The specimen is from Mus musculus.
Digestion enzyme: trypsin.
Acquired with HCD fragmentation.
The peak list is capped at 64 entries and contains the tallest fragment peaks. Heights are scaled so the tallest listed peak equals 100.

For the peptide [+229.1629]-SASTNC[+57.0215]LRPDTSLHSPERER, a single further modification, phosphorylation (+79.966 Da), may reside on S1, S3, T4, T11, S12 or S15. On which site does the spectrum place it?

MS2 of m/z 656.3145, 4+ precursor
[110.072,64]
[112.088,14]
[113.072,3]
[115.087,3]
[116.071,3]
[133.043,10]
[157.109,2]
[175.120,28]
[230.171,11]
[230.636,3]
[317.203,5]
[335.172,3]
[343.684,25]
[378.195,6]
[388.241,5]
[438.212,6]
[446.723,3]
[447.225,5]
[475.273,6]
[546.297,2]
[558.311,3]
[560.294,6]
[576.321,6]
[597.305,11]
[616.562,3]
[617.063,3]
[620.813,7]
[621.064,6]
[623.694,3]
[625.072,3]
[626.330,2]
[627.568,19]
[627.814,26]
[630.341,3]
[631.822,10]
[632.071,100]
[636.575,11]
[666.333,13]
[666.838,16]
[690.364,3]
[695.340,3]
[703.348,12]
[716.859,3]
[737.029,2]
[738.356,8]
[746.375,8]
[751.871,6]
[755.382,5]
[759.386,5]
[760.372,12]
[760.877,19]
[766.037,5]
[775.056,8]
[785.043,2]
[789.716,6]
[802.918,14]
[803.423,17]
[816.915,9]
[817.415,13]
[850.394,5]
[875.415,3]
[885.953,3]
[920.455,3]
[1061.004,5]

Take b12++ at 760.372 and b13++ at 816.915: this evidence fits S15 and not S12. b11++ at 716.859, b12++ at 760.372 and b13++ at 816.915: consistent with S15, not with T11. Looking at b10++ at 666.333, b12++ at 760.372 and b13++ at 816.915, the match is with S15, not with T4. Localized to S15: [+229.1629]-SASTNC[+57.0215]LRPDTSLHS[+79.9663]PERER.

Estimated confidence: 99%
Fragment ions: 175.120: y1 | 230.636: y3++ | 343.684: y5++ | 317.203: b1 | 388.241: b2 | 475.273: b3 | 576.321: b4 | 690.364: b5 | 850.394: b6 | 560.294: b8++ | 666.333: b10++ | 716.859: b11++ | 760.372: b12++ | 816.915: b13++ | 157.109: y1-H2O | 335.172: y5-NH3++ | 755.382: y6-H3PO4 | 378.195: y6-H3PO4++ | 446.723: y7-H3PO4++ | 597.305: y10-H3PO4++ | 703.348: y12-H3PO4++ | 558.311: b4-H2O | 631.822: prec-H3PO4++++ | 110.072: imm H | 112.088: imm R-NH3 | 133.043: imm C(cam) | 230.171: intact tag | 666.838: b10++ M+1 | 760.877: b12++ M+1 | 817.415: b13++ M+1